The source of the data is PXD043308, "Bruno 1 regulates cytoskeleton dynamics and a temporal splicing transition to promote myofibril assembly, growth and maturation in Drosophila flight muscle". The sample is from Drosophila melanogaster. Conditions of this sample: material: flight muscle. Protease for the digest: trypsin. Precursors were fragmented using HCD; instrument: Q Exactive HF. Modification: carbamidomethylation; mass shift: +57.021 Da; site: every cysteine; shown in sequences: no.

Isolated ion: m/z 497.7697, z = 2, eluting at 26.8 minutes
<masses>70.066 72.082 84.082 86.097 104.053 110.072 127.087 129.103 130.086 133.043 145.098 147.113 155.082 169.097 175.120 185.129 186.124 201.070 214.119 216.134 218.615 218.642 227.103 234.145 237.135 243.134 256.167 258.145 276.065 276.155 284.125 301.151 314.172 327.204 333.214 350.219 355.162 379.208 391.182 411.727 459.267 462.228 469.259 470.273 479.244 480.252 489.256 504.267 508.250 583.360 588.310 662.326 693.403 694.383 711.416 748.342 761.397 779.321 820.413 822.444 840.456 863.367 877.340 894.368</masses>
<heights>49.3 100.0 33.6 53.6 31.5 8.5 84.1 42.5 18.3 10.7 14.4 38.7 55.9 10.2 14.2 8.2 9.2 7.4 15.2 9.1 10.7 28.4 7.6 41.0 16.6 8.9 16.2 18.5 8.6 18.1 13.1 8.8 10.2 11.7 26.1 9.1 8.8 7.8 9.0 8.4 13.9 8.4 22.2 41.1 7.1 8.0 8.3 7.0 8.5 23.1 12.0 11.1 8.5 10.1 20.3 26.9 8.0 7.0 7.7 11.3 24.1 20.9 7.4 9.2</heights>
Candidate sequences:
#1 GPEQIHVSK | 0.99
Theoretical neutral mass: 993.5243 Da; Error: +0.5 ppm; Share of listed intensity explained: 67%; Neutral mass: 993.525 Da; Order not fixed by the main ion series: none
Fragment annotation:
70.07	imm(P)
72.08	imm(V)
84.08	imm(K-NH3)
86.10	imm(L/I)
110.07	imm(H)
127.09	a2
129.10	y1-H2O
130.09	y1-NH3
147.11	y1
155.08	b2
216.13	y2-H2O
227.10	int. PE
234.15	y2
237.14	int. HV
284.13	b3
333.21	y3
350.22	int. IHV
355.16	int. PEQ
379.21	int. QIH
411.73	y7-H2O++
469.26	y8++
470.27	y4
489.26	parent-NH3++
508.25	int. EQIH
583.36	y5
662.33	b6
693.40	y6-H2O
694.38	y6-NH3
711.42	y6
761.40	b7
822.44	y7-H2O
840.46	y7